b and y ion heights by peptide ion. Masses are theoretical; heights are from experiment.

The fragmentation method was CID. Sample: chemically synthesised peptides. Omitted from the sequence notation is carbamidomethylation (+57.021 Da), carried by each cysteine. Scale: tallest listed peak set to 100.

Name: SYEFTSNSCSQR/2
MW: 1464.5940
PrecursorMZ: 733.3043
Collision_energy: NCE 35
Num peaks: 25
251.1026 19 b(2)
303.1775 8 y(2)
376.1612 1 y(6)(2+)
380.1452 30 b(3)
390.2096 30 y(3)
419.6772 1 y(7)(2+)
470.2011 4 y(8)(2+)
527.2136 23 b(4)
543.7353 16 y(9)(2+)
550.2402 41 y(4)
608.2566 44 y(10)(2+)
628.2613 27 b(5)
637.2722 61 y(5)
689.7883 3 y(11)(2+)
715.2933 90 b(6)
751.3152 50 y(6)
829.3363 14 b(7)
838.3472 100 y(7)
916.3683 15 b(8)
939.3949 99 y(8)
1076.3989 9 b(9)
1086.4633 72 y(9)
1163.4310 4 b(10)
1215.5059 15 y(10)
1291.4895 13 b(11)

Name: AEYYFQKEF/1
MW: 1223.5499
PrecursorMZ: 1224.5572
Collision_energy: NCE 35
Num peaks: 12
364.1503 3 b(3)
423.2238 6 y(3)
527.2136 5 b(4)
551.2824 6 y(4)
674.2820 11 b(5)
698.3508 9 y(5)
802.3406 22 b(6)
861.4141 9 y(6)
930.4356 10 b(7)
1024.4774 25 y(7)
1059.4781 100 b(8)
1153.5200 1 y(8)

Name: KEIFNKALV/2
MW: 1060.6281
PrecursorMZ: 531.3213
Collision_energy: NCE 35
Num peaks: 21
215.6548 1 y(4)(2+)
231.1703 11 y(2)
258.1448 5 b(2)
302.2074 1 y(3)
346.2105 1 y(6)(2+)
371.2289 14 b(3)
380.7213 1 b(6)(2+)
402.7525 2 y(7)(2+)
416.2398 9 b(7)(2+)
430.3024 5 y(4)
467.2738 1 y(8)(2+)
472.7818 100 b(8)(2+)
518.2973 7 b(4)
544.3453 5 y(5)
632.3402 6 b(5)
691.4138 15 y(6)
760.4352 16 b(6)
804.4978 23 y(7)
831.4723 17 b(7)
933.5404 27 y(8)
944.5564 4 b(8)

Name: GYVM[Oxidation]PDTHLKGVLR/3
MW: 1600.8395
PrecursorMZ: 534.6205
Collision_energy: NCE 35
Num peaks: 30
175.1190 6 y(1)
194.1394 1 y(3)(2+)
221.0921 12 b(2)
288.2030 2 y(2)
320.1605 14 b(3)
343.2396 3 y(6)(2+)
387.2714 5 y(3)
444.2929 28 y(4)
459.1947 35 b(8)(2+)
462.2929 22 y(8)(2+)
467.1959 35 b(4)
515.7368 41 b(9)(2+)
519.8063 15 y(9)(2+)
564.2487 3 b(5)
568.3328 100 y(10)(2+)
572.3879 5 y(5)
608.2950 3 b(11)(2+)
657.8292 26 b(12)(2+)
679.2756 10 b(6)
685.4719 4 y(6)
691.3846 56 y(12)(2+)
714.3712 15 b(13)(2+)
772.9163 5 y(13)(2+)
780.3232 2 b(7)
822.5308 1 y(7)
917.3822 1 b(8)
923.5785 2 y(8)
1030.4662 1 b(9)
1038.6055 1 y(9)
1135.6582 1 y(10)

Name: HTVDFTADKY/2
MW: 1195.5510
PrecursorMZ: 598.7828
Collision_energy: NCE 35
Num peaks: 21
182.0812 7 y(1)
239.1139 30 b(2)
299.1476 1 y(5)(2+)
300.6425 1 b(5)(2+)
310.1761 31 y(2)
338.1823 5 b(3)
351.1663 1 b(6)(2+)
425.2031 11 y(3)
444.1983 1 b(8)(2+)
453.2092 35 b(4)
496.2402 9 y(4)
508.2458 24 b(9)(2+)
530.2533 1 y(9)(2+)
701.3253 15 b(6)
744.3563 42 y(6)
772.3624 35 b(7)
859.3832 19 y(7)
887.3893 100 b(8)
958.4517 52 y(8)
1015.4843 19 b(9)
1059.4993 38 y(9)

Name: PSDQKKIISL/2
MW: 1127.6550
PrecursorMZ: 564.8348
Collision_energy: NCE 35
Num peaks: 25
185.0921 3 b(2)
219.1339 17 y(2)
287.2021 1 y(5)(2+)
300.1190 9 b(3)
332.2180 6 y(3)
342.6874 2 b(6)(2+)
351.2496 1 y(6)(2+)
399.2294 10 b(7)(2+)
415.2789 7 y(7)(2+)
428.1776 8 b(4)
445.3021 2 y(4)
455.7715 81 b(8)(2+)
472.7924 15 y(8)(2+)
499.2875 100 b(9)(2+)
516.3084 27 y(9)(2+)
556.2725 49 b(5)
573.3970 6 y(5)
684.3675 9 b(6)
701.4920 8 y(6)
797.4516 12 b(7)
829.5505 10 y(7)
910.5356 29 b(8)
944.5775 7 y(8)
997.5677 2 b(9)
1031.6095 3 y(9)

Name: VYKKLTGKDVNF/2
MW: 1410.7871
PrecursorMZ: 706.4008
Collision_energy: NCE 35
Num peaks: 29
263.1390 8 b(2)
280.1292 10 y(2)
340.1741 1 y(6)(2+)
367.2340 1 b(6)(2+)
379.1976 4 y(3)
391.2340 4 b(3)
447.2400 1 y(8)(2+)
459.7922 2 b(8)(2+)
494.2245 3 y(4)
517.3057 8 b(9)(2+)
519.3289 10 b(4)
566.8398 37 b(10)(2+)
575.3350 41 y(10)(2+)
622.3195 7 y(5)
623.8613 100 b(11)(2+)
632.4130 37 b(5)
656.8666 16 y(11)(2+)
679.3409 28 y(6)
733.4607 16 b(6)
780.3887 34 y(7)
790.4822 4 b(7)
893.4727 39 y(8)
918.5771 17 b(8)
1021.5677 38 y(9)
1033.6040 16 b(9)
1132.6725 26 b(10)
1149.6626 5 y(10)
1246.7155 1 b(11)
1312.7260 1 y(11)